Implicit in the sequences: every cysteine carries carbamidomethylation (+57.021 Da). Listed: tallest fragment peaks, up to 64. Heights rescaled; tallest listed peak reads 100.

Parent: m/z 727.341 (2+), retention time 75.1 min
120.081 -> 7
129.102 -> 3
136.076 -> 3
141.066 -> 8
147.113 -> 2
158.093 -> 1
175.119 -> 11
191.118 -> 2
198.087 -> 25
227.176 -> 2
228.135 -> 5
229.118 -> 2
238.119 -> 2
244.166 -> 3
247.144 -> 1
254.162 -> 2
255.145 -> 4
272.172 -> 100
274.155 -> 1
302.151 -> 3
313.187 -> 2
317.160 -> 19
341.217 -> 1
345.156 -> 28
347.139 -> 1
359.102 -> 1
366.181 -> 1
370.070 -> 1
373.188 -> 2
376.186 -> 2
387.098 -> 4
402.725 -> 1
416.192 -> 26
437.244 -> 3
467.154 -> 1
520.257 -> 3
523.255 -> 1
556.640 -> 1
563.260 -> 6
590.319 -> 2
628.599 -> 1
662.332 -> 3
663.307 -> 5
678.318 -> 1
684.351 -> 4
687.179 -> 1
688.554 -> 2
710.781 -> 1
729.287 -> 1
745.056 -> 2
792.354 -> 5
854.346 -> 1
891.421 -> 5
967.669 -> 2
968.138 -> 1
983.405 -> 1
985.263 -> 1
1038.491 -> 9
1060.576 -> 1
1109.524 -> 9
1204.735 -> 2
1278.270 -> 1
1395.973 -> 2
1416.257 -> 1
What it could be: {"(carb)-PGFAFVEFEDPR": "99%"}
Modifications: carbamylation on the N-terminus
Elemental formula: C68H92N16O20
Explained intensity: 78%
Bonds covered: 9 of 11
Neutral mass: 1452.667 Da
Order taken from the database: F8-D10
Fragment matches:
120.081 -> 7 [imm(F)]
129.102 -> 3 [?]
136.076 -> 3 [?]
141.066 -> 8 [b1]
147.113 -> 2 [?]
158.093 -> 1 [y1-17]
175.119 -> 11 [y1]
191.118 -> 2 [?]
198.087 -> 25 [b2]
227.176 -> 2 [?]
228.135 -> 5 [?]
229.118 -> 2 [int VE]
238.119 -> 2 [?]
244.166 -> 3 [?]
247.144 -> 1 [int FV]
254.162 -> 2 [y2-18]
255.145 -> 4 [y2-17]
272.172 -> 100 [y2]
274.155 -> 1 [?]
302.151 -> 3 [?]
313.187 -> 2 [?]
317.160 -> 19 [a3]
341.217 -> 1 [?]
345.156 -> 28 [b3]
347.139 -> 1 [?]
359.102 -> 1 [?]
366.181 -> 1 [int FAF]
370.070 -> 1 [?]
373.188 -> 2 [?]
376.186 -> 2 [int FVE]
387.098 -> 4 [?]
402.725 -> 1 [?]
416.192 -> 26 [b4]
437.244 -> 3 [?]
467.154 -> 1 [?]
520.257 -> 3 [?]
523.255 -> 1 [int FVEF]
556.640 -> 1 [?]
563.260 -> 6 [b5]
590.319 -> 2 [?]
628.599 -> 1 [?]
662.332 -> 3 [b6]
663.307 -> 5 [y5]
678.318 -> 1 [?]
684.351 -> 4 [?]
687.179 -> 1 [?]
688.554 -> 2 [?]
710.781 -> 1 [?]
729.287 -> 1 [?]
745.056 -> 2 [?]
792.354 -> 5 [y6]
854.346 -> 1 [?]
891.421 -> 5 [y7]
967.669 -> 2 [?]
968.138 -> 1 [?]
983.405 -> 1 [?]
985.263 -> 1 [?]
1038.491 -> 9 [y8]
1060.576 -> 1 [?]
1109.524 -> 9 [y9]
1204.735 -> 2 [?]
1278.270 -> 1 [?]
1395.973 -> 2 [?]
1416.257 -> 1 [?]

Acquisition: Biological source: Homo sapiens. Recorded for this sample: clinical group: histologically normal; time: adult; material: CD4+ T cells; extract: basic reversed-phase peptide fractionation; method: basic reversed-phase fractionation, LTQ Orbitrap Elite; fraction: 11. The spectra were recorded with HCD fragmentation.